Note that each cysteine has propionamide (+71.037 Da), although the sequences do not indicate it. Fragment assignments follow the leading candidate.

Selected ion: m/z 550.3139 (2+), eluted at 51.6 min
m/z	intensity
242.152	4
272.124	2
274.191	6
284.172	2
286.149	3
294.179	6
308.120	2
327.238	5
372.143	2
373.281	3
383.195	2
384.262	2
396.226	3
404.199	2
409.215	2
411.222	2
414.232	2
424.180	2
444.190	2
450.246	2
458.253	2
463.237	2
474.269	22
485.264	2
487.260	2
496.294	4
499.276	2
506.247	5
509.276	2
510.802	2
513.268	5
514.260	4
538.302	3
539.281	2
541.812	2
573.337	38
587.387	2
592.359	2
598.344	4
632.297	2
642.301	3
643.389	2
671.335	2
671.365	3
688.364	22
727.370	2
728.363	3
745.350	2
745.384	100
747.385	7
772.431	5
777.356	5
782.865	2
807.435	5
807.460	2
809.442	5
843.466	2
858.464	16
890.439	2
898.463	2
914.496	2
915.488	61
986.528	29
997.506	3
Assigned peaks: 242.15 b3 | 272.12 internal GDV | 274.19 y2 | 458.25 y9^2 | 474.27 y4 | 509.28 b6-18 | 573.34 y5 | 671.34 y6-17 | 688.36 y6 | 727.37 y7-18 | 728.36 y7-17 | 745.38 y7 | 858.46 y8 | 898.46 y9-17 | 915.49 y9 | 986.53 y10
Candidates, best first:
1. LAGLGDVAEVR (confidence 99%)
Mods: none
Formula: C47H82N14O16
Theoretical neutral mass: 1098.6033 Da
Precursor error: +9.0 ppm
Share of listed intensity explained: 70%
Bonds covered: 8 of 10
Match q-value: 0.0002
From protein: Glycogen phosphorylase, brain form (PYGB, P11216)
Protein positions: 19-29
Precursor neutral mass: 1098.613 Da

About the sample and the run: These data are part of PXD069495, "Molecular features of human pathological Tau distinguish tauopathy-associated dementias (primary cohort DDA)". Taxon: Homo sapiens. Recorded for this sample: material: cerebral cortex; clinical group: Alzheimer disease; extract: sarkosyl-insoluble fraction. Digestion of the proteins employed trypsin. Acquisition instrument: timsTOF Pro.